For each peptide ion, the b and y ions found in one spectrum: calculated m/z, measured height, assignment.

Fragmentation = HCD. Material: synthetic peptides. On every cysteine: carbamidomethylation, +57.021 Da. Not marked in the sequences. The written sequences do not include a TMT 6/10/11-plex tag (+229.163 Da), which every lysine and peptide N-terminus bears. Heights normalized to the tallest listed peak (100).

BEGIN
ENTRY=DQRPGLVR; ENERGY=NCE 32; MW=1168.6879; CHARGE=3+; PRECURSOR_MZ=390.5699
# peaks
175.119 (25.0) = y1
271.176 (9.0) = y5 2+
274.187 (3.0) = y2
315.182 (10.0) = b3 2+
345.197 (75.0) = b1
349.227 (3.0) = y6 2+
387.271 (2.0) = y3
392.219 (2.0) = b5 2+
413.256 (100.0) = y7 2+
444.293 (9.0) = y4
448.761 (10.0) = b6 2+
473.256 (7.0) = b2
498.295 (5.0) = b7 2+
541.346 (40.0) = y5
END

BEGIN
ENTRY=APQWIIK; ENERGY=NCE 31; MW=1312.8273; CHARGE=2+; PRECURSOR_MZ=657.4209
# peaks
301.207 (85.0) = b1
376.276 (30.0) = y1
398.260 (2.0) = b2
489.360 (27.0) = y2
507.321 (26.0) = y6 2+
526.319 (8.0) = b3
602.444 (18.0) = y3
712.398 (11.0) = b4
788.523 (23.0) = y4
825.482 (15.0) = b5
916.582 (4.0) = y5
938.566 (13.0) = b6
1013.635 (100.0) = y6
END

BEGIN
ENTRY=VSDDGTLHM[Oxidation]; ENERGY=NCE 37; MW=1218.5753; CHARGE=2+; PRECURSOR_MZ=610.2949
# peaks
166.053 (11.0) = y1
303.112 (32.0) = y2
329.239 (15.0) = b1
416.196 (3.0) = y3
416.271 (4.0) = b2
527.772 (8.0) = b8 2+
531.298 (24.0) = b3
574.265 (1.0) = y5
646.325 (38.0) = b4
703.346 (24.0) = b5
804.394 (100.0) = b6
917.478 (61.0) = b7
END